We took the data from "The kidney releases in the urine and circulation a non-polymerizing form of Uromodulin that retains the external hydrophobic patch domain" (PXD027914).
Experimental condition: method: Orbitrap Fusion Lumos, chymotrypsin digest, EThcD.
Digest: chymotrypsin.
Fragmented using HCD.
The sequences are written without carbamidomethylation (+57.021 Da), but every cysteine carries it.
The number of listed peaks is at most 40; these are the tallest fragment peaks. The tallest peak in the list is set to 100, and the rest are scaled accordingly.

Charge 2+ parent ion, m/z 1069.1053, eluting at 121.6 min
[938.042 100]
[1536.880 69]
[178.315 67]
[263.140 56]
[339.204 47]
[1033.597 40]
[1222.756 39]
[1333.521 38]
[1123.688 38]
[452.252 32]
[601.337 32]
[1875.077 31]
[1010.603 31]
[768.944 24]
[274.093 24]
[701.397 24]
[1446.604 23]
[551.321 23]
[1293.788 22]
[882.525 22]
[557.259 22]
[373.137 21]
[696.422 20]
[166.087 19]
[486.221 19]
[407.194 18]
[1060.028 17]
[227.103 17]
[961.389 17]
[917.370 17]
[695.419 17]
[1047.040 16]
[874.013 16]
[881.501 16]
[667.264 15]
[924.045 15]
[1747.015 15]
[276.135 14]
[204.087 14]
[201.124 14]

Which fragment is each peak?
166.087 is y1, 201.124 is internal SL, 227.103 is internal EP, 263.140 is y2, 339.204 is internal PLQ, 601.337 is y5, 695.419 is b13-H2O++, 701.397 is b6, 768.944 is b14++, 874.013 is b16++, 938.042 is b17++, 1010.603 is b9, 1123.688 is b10, 1222.756 is b11, 1293.788 is b12, 1536.880 is b14, 1747.015 is b16, 1875.077 is b17

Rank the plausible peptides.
{"KSRESLPVIIVANEPLQPF": "almost certain"}

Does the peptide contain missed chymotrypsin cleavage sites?
No cut occurred after L16, so the count is 1.